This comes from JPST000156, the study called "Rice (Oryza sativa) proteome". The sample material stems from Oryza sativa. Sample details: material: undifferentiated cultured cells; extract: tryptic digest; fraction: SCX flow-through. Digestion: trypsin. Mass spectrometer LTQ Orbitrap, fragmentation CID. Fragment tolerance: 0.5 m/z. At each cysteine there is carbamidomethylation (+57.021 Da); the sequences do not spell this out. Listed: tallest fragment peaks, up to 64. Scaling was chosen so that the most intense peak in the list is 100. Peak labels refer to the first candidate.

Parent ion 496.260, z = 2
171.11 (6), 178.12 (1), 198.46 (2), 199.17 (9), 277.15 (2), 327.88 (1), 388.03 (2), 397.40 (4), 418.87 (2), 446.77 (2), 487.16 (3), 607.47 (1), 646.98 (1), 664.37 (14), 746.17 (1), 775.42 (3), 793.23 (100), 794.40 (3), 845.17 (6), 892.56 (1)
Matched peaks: 664.37: y6, 793.23: y7 +E, 397.40: y7 2+, 446.77: y8 2+ +V, 199.17: b2 +VV, 746.17: b7, 845.17: b8 +V, 775.42: y7-H2O, 388.03: y7-H2O 2+, 171.11: a2, 487.16: precursor-H2O 2+, 794.40: y7 isotope
Best hit: VVEGM(ox)DVVK
Probability correct: 0.99
Alternatives: none close
Calculated mass: 990.5056 Da | Bond coverage: 5 of 8 | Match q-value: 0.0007 | From protein: Peptidyl-prolyl cis-trans isomerase (Os02g0121300, A0A0P0VE12) | Protein's organism: Oryza sativa | Stretches of unproven order: G4-V7